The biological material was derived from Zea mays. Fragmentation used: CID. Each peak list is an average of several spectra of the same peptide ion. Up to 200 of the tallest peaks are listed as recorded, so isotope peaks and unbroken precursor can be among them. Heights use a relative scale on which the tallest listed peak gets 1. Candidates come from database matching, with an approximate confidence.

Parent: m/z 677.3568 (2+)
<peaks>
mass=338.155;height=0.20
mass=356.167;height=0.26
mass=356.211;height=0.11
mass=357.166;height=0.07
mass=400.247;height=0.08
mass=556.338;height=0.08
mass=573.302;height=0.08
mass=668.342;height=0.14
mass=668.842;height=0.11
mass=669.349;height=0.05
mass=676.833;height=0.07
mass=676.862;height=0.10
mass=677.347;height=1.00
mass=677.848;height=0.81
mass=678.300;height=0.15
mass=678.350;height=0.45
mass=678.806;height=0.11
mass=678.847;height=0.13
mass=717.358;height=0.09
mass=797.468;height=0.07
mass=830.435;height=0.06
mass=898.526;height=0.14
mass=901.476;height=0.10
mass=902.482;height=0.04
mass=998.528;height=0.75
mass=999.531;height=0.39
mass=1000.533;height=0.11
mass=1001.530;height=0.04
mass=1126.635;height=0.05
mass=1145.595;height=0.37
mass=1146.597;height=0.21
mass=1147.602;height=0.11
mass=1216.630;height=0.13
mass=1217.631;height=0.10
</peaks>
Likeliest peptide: HAFPALWNLER
Assignment confidence: 99%
PTMs: none
Theoretical neutral mass: 1352.6990 Da
Share of listed intensity explained: 86%
Order taken from the database: W7-R11
Interpreted peaks:
  677.347 prec^2
  677.848 prec^2 M+1
  998.528 y8
  678.350 prec^2 M+2
  999.531 y8 M+1
  1145.595 y9
  356.167 b3
  1146.597 y9 M+1
  338.155 b3-H2O
  668.342 prec-H2O^2
  678.847 prec^2 M+3
  1216.630 y10
  1000.533 y8 M+2
  668.842 prec-H2O^2 M+1
  1147.602 y9 M+2
  1217.631 y10 M+1
  901.476 y7
  717.358 y5
  573.302 y9^2
  357.166 NLE internal
  830.435 y6
  669.349 prec-H2O^2 M+2
  902.482 y7 M+1
  1001.530 y8 M+3